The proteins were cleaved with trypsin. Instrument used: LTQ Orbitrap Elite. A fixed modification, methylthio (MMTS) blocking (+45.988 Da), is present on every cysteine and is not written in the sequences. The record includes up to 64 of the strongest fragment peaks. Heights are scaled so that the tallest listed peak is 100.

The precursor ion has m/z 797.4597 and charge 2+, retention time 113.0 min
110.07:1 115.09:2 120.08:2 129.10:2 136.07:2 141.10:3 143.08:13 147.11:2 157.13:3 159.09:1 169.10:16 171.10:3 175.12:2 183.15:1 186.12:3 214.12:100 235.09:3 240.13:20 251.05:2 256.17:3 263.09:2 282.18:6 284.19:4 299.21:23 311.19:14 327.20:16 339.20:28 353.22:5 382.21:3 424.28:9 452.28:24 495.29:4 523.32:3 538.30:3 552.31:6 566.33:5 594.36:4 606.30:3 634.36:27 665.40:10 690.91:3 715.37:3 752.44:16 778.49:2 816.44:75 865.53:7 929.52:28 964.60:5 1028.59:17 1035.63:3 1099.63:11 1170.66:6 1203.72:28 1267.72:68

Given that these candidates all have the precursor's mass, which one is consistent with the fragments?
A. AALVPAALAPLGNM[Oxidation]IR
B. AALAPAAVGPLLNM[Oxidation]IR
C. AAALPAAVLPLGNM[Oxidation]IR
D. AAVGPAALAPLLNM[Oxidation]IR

C
In terms of matched b and y ions, the counts are 8 for A, 12 for B, 16 for C and 2 for D.

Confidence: 98%
Fragment ions: a2 at 115.09, int(PA-CO) at 141.10, int(PA) at 169.10, y1 at 175.12, a3 at 186.12, b3 at 214.12, int(PAA) at 240.13, int(AAL) at 256.17, int(ALP) at 282.18, a4 at 299.21, b4 at 327.20, int(PAAV) at 339.20, int(AALP) at 353.22, int(PLGN) at 382.21, int(PAAVL) at 452.28, b6 at 495.29, b7 at 566.33, y5 at 606.30, y12^2 at 634.36, b8 at 665.40, y13^2 at 690.91, y7-CH4SO at 752.44, b9 at 778.49, y7 at 816.44, y8-CH4SO at 865.53, y8 at 929.52, y9-CH4SO at 964.60, y9 at 1028.59, y10-CH4SO at 1035.63, y10 at 1099.63, y11 at 1170.66, y12-CH4SO at 1203.72, y12 at 1267.72